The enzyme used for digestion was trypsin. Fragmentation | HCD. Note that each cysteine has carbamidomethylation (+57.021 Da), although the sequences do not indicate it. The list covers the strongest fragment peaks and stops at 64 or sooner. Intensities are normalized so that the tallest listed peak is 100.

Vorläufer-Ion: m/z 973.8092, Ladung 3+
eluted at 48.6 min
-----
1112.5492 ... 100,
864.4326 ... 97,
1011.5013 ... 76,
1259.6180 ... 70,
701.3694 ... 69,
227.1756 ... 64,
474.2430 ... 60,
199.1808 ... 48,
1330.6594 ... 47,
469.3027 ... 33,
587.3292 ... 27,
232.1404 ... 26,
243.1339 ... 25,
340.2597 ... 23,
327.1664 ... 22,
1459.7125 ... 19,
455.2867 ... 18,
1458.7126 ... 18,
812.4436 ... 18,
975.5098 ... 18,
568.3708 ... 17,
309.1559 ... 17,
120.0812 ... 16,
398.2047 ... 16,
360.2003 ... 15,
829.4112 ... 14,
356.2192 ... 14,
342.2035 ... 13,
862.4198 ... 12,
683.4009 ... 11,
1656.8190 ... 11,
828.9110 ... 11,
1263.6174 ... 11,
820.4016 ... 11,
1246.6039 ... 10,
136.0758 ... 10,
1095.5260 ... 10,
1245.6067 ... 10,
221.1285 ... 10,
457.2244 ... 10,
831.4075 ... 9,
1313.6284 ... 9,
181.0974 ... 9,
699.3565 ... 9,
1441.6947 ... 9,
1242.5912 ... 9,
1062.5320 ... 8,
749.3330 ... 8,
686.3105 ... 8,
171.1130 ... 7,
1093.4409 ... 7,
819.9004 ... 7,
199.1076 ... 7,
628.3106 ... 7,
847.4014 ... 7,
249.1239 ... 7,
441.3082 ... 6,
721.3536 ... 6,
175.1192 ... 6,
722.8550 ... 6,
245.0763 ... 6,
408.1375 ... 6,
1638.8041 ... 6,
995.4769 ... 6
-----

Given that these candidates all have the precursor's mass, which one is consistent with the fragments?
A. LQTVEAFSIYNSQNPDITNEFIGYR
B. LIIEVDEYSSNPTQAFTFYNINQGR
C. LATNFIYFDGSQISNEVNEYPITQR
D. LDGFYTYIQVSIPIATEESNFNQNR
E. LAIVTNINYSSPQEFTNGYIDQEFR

B; LIIEVDEYSSNPTQAFTFYNINQGR.

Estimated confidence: high
Explained peaks:
  120.0812 imm. F
  136.0758 imm. Y
  171.1130 int PT-CO
  175.1192 y1
  181.0974 int PT-H2O
  199.1076 int PT
  199.1808 a2
  221.1285 int FT-CO
  227.1756 b2
  232.1404 y2
  243.1339 int IE
  245.0763 int DE
  249.1239 int FT
  309.1559 int PTQ-H2O
  327.1664 int PTQ
  340.2597 b3
  342.2035 int IEV
  356.2192 int IIE
  360.2003 y3
  398.2047 int PTQA
  408.1375 int DEY
  441.3082 a4
  455.2867 int IIEV
  469.3027 b4
  474.2430 y4
  568.3708 b5
  587.3292 y5
  683.4009 b6
  701.3694 y6
  721.3536 y12-NH3(2+)
  812.4436 b7
  819.9004 y14-H2O(2+)
  820.4016 y14-NH3(2+)
  828.9110 y14(2+)
  829.4112 y14(2+) 13C
  847.4014 y7-NH3
  864.4326 y7
  975.5098 b8
  1011.5013 y8
  1062.5320 b9
  1095.5260 y9-NH3
  1112.5492 y9
  1242.5912 y10-NH3
  1245.6067 b11-H2O
  1246.6039 b11-H2O 13C
  1259.6180 y10
  1263.6174 b11
  1313.6284 y11-NH3
  1330.6594 y11
  1441.6947 y12-NH3
  1458.7126 y12
  1459.7125 y12 13C
  1638.8041 y14-H2O
  1656.8190 y14